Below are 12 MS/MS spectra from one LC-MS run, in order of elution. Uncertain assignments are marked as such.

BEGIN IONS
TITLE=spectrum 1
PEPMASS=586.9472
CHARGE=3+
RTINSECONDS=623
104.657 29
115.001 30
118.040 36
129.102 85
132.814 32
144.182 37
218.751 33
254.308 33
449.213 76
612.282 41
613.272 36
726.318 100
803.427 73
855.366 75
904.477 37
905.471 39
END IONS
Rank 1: REYYNETDEAVNKK (prob. 90%)
Backbone bonds with an ion: 5 of 13
Source protein: Triosephosphate isomerase (tpiA, A0A4P9CB37)
Measured neutral mass: 1757.820 Da
Stretches of unproven order: R1-Y3, D8-K14
Matched peaks: 129.102: y1-H2O, 449.213: b3, 612.282: b4, 726.318: b5, 803.427: y7, 855.366: b6, 904.477: y8

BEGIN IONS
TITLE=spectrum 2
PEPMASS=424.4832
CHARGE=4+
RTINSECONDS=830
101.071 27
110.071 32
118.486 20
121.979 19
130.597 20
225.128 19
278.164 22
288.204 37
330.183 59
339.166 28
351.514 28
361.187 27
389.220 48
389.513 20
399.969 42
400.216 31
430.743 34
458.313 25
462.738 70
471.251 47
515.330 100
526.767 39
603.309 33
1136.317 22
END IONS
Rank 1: HKKPSQAM(+15.99)QQGGIIR (prob. 90%)
Backbone bonds with an ion: 5 of 14
Source protein: Large ribosomal subunit protein uL24 (rplX, A0A4P9C847)
Measured neutral mass: 1693.904 Da
Stretches of unproven order: H1-A7, G11-I13, I14-R15
Matched peaks: 101.071: immonium Q, 110.071: immonium H, 288.204: y2, 351.514: b9+++, 389.220: b7++, 462.738: b8++, 515.330: y5, 526.767: b9++

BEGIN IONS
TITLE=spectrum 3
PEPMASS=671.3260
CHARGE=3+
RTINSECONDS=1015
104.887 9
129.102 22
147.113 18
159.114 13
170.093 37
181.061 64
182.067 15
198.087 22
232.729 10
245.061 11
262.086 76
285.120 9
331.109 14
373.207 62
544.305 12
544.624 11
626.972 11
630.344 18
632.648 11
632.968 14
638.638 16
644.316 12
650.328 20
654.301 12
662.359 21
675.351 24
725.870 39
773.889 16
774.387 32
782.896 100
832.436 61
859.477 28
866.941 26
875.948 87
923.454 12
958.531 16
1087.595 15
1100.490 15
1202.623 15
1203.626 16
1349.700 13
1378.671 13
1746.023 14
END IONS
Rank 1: NM(+15.99)SVNTFDEVTKKEPEK (prob. 99%)
Backbone bonds with an ion: 11 of 16
Source protein: Large ribosomal subunit protein uL2 (rplB, A0A4V1GM18)
Measured neutral mass: 2010.956 Da
Stretches of unproven order: N1-M2, E9-V10, T11-K12, K13-E14, P15-E16
Matched peaks: 129.102: y1-H2O, 147.113: y1, 198.087: b2-CH4SO, 245.061: b2-NH3, 262.086: b2, 285.120: b3-CH4SO, 331.109: b3-H2O, 373.207: y3, 544.305: y9++, 630.344: y5, 675.351: y11++, 725.870: y12++, 773.889: y13-H2O++, 774.387: y13-NH3++, 782.896: y13++, 832.436: y14++, 859.477: y7, 866.941: y15-H2O++, 875.948: y15++, 1087.595: y9, 1202.623: y10, 1203.626: y10 isotope, 1349.700: y11

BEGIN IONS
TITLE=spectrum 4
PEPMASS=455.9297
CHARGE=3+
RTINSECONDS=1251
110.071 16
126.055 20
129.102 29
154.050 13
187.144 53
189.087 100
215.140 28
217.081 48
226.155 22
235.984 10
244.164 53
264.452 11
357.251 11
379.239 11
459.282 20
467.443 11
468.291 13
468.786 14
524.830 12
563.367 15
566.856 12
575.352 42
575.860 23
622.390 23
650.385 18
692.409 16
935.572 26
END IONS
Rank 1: SETLEAIHKLPK (prob. 90%)
Backbone bonds with an ion: 5 of 11
Source protein: Phosphoenolpyruvate carboxykinase (CPZ25_016515, A0A4V1GMD0)
Measured neutral mass: 1364.767 Da
Stretches of unproven order: S1-E2, E5-K9, P11-K12
Matched peaks: 110.071: immonium H, 129.102: y1-H2O, 187.144: internal-TL-CO, 189.087: a2, 215.140: internal-TL, 217.081: b2, 226.155: y2-H2O, 244.164: y2, 357.251: y3, 459.282: y8-H2O++, 468.291: y8++, 524.830: y9++, 575.352: y10++, 935.572: y8

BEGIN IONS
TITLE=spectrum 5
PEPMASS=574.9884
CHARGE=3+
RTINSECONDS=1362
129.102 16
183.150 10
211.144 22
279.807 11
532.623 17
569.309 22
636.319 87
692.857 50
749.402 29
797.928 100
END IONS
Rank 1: KPILPSAEEIEANRR (prob. 90%)
Backbone bonds with an ion: 4 of 14
Source protein: Ribosomal RNA small subunit methyltransferase H (rsmH, A0A2A5TG05)
Measured neutral mass: 1721.943 Da
Stretches of unproven order: P5-R15
Matched peaks: 183.150: internal-PI-CO, 211.144: internal-PI, 569.309: prec-NH3+++, 636.319: y11++, 692.857: y12++, 749.402: y13++, 797.928: y14++

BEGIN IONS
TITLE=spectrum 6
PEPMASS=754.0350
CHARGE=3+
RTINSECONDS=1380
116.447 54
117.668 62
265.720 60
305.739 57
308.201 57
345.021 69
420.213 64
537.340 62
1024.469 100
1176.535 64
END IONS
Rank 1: LVTYNDYQSKESLDLASGEK (prob. 60%)
Measured neutral mass: 2259.083 Da
Matched peaks: 420.213: y4, 1024.469: y18++

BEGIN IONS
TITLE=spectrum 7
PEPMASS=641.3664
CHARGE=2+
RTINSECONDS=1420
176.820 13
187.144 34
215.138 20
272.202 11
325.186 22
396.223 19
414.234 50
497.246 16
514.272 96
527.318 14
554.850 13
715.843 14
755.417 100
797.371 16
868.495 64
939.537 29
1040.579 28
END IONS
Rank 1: AGITAIIQPGGAGR (prob. 90%)
Backbone bonds with an ion: 5 of 13
Source protein: Bifunctional purine biosynthesis protein PurH (purH, A0A4P9C793)
Measured neutral mass: 1280.718 Da
Stretches of unproven order: A1-I3, I7-Q8, P9-R14
Matched peaks: 187.144: internal-IT-CO, 215.138: internal-IT, 325.186: b4-H2O, 396.223: b5-H2O, 414.234: b5, 497.246: y6-NH3, 514.272: y6, 527.318: b6, 755.417: y8, 868.495: y9, 939.537: y10, 1040.579: y11

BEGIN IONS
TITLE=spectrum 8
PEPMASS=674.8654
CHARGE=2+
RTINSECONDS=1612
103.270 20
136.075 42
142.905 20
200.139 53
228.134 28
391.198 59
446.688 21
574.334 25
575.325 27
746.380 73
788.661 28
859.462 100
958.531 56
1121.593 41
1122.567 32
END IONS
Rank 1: NLYVLGDGAGITR (prob. 90%)
Backbone bonds with an ion: 5 of 12
Source protein: FAD-dependent oxidoreductase (CPZ25_013115, A0A4P9C9P2)
Measured neutral mass: 1347.716 Da
Stretches of unproven order: N1-L2, G6-D7, G8-R13
Matched peaks: 136.075: immonium Y, 200.139: a2, 228.134: b2, 391.198: b3, 574.334: y6, 746.380: y8, 859.462: y9, 958.531: y10, 1121.593: y11

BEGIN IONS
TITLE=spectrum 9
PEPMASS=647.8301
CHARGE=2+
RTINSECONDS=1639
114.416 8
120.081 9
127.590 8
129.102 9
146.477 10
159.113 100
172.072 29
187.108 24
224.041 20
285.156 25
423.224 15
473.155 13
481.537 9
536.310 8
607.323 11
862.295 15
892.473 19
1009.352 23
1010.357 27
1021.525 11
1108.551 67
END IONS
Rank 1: SVSENLELFEK (prob. 99%)
Backbone bonds with an ion: 5 of 10
Source protein: Glutamine--tRNA ligase (CPZ25_004265, A0A4P9C544)
Measured neutral mass: 1293.646 Da
Stretches of unproven order: S1-V2, N5-E7, F9-K11
Matched peaks: 120.081: immonium F, 129.102: y1-H2O, 159.113: a2, 187.108: b2, 423.224: y3, 536.310: y4, 892.473: y7, 1021.525: y8, 1108.551: y9

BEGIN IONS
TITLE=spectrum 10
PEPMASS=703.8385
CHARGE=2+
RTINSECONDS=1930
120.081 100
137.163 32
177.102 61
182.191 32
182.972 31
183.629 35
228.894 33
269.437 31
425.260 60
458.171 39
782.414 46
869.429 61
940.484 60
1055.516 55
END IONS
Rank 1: GFFDASELDHLR (prob. 90%)
Backbone bonds with an ion: 4 of 11
Source protein: Transketolase (CPZ25_010845, A0A4P9C8J2)
Measured neutral mass: 1405.662 Da
Stretches of unproven order: G1-F3, A5-S6, E7-D9, H10-R12
Matched peaks: 120.081: immonium F, 177.102: a2, 425.260: y3, 782.414: y6, 940.484: y8, 1055.516: y9

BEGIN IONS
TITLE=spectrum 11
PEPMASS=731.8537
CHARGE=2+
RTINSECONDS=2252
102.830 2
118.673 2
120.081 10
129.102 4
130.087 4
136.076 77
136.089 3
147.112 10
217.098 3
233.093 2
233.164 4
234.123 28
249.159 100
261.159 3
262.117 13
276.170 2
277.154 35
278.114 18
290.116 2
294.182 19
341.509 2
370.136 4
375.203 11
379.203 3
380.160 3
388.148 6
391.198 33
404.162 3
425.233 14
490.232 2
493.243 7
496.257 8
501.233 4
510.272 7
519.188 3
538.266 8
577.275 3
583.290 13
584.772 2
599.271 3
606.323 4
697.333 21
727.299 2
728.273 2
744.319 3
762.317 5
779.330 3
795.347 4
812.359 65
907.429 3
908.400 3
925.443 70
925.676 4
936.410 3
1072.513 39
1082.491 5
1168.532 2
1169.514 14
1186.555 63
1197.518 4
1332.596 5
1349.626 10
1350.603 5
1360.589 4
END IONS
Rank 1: LYNFLDNSAMFK (prob. 99%)
Backbone bonds with an ion: 10 of 11
Source protein: Phosphoserine aminotransferase (serC, A0A4P9CB50)
Measured neutral mass: 1461.693 Da
Stretches of unproven order: A9-M10
Matched peaks: 120.081: immonium F, 129.102: y1-H2O, 130.087: y1-NH3, 136.076: immonium Y, 147.112: y1, 233.164: internal-FL-CO, 234.123: internal-NF-CO, 249.159: a2, 261.159: internal-FL, 262.117: internal-NF, 276.170: y2-H2O, 277.154: b2, 278.114: internal-YN, 290.116: internal-SAM, 294.182: y2, 375.203: internal-NFL, 388.148: internal-DNSA, 391.198: b3, 404.162: internal-NSAM, 490.232: internal-NFLD, 496.257: y4, 510.272: a4, 538.266: b4, 583.290: y5, 584.772: y10-H2O++, 697.333: y6, 812.359: y7, 907.429: y8-H2O, 925.443: y8, 1072.513: y9, 1186.555: y10, 1332.596: y11-NH3, 1349.626: y11

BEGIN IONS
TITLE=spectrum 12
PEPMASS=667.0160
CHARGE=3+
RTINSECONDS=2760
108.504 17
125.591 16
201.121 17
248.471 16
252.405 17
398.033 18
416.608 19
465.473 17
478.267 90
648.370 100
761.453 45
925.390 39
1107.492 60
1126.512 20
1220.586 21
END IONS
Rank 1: TDEEAHELLSLLGLPYAK (prob. 60%)
Measured neutral mass: 1998.026 Da
Matched peaks: 201.121: y2-NH3, 478.267: y4, 648.370: y6, 761.453: y7, 925.390: b8, 1107.492: b10-H2O, 1220.586: b11-H2O

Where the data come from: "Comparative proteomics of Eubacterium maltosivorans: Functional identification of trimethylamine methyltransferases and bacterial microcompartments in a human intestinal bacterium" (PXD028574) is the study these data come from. Species: Eubacterium maltosivorans. Eubacterium maltosivorans, a human gut bacterium, was grown on different quaternary amines (carnitine, choline, betaine) and a further condition to identify proteins such as trimethylamine methyltransferases and bacterial microcompartment proteins involved in their degradation. Each condition was done in two biological replicates and analysed by shotgun proteomics. Conditions of this sample: material: cells; medium: basal medium with 2.5 g/L peptone and 2.5 g/L yeast extract; time: late exponential phase. The proteins had been digested by trypsin. Which instrument and fragmentation? Orbitrap Exploris 480 and HCD.